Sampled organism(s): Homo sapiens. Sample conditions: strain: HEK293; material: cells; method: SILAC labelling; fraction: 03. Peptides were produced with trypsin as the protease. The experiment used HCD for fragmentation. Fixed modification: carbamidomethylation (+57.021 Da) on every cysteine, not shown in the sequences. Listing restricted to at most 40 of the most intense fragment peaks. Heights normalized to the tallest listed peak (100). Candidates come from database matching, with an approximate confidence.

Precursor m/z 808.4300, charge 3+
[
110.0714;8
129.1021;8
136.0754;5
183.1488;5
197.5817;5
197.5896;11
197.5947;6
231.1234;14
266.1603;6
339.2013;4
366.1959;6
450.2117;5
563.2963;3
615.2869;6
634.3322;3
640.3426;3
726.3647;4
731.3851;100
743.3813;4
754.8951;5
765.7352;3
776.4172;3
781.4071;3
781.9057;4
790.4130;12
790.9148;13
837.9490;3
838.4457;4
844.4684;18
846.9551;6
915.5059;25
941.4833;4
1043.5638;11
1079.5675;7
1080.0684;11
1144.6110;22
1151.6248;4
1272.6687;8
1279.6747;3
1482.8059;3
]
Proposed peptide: KHGYEKPTPIQTQAIPAIMSGR
Certainty: 99%
Could also be: none in contention
Modifications: none; Calculated mass: 2422.2791 Da; Precursor error: -4.5 ppm; Bond coverage: 14 of 21; Source protein: Probable ATP-dependent RNA helicase DDX46 (DDX46, Q7L014); Position in protein: 389-410; Species: Homo sapiens; Precursor neutral mass: 2422.268 Da
Identified fragments:
  110.0714 immonium H
  136.0754 immonium Y
  266.1603 b2
  339.2013 internal PIQ
  366.1959 y7^2
  450.2117 y4
  563.2963 y5
  615.2869 b5
  634.3322 y6
  640.3426 b11^2
  731.3851 y7
  743.3813 b6
  754.8951 b13^2
  765.7352 y21^3
  781.4071 b14-18^2
  781.9057 b14-17^2
  790.4130 b14^2
  790.9148 b14^2+i
  837.9490 b15-18^2
  838.4457 b15-17^2
  844.4684 y8
  846.9551 b15^2
  915.5059 y9
  941.4833 b8
  1043.5638 y10
  1079.5675 y20^2
  1080.0684 y20^2+i
  1144.6110 y11
  1151.6248 b10
  1272.6687 y12
  1279.6747 b11
  1482.8059 y14